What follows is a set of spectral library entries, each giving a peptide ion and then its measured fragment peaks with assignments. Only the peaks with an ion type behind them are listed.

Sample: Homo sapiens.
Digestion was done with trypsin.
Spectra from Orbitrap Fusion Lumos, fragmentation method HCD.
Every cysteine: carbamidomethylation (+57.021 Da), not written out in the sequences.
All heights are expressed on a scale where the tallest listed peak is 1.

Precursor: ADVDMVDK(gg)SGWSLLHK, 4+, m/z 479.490
159.076,0.207 <a2>
159.091,0.238 <imm W>
187.071,0.312 <b2>
187.107,1.000 <int DV-CO>
215.102,0.362 <int DV>
219.079,0.312 <int DM-CO>
247.074,0.249 <int DM>
251.150,0.146 <int LH>
266.162,0.159 <y2-H2O>
284.172,0.516 <y2>
330.130,0.191 <int DVD>
346.144,0.101 <int VDM>
358.172,0.097 <int DK(gg)>
397.256,0.283 <y3>
401.168,0.144 <b4>
445.207,0.110 <int DK(gg)S>
461.169,0.078 <int DVDM>
510.340,0.163 <y4>
532.206,0.106 <b5>
585.322,0.142 <y9++>
585.825,0.142 <y9++ isotope>
597.373,0.444 <y5>
642.841,0.372 <y10++>
692.374,0.257 <y11++>
692.875,0.269 <y11++ isotope>
757.892,0.192 <y12++>
783.456,0.134 <y6>
806.404,0.076 <y13-H2O++>
815.407,0.301 <y13++>
840.472,0.357 <y7>
909.496,0.097 <y8-H2O>
927.507,0.663 <y8>
1284.661,0.180 <y10>
Reliability: 99%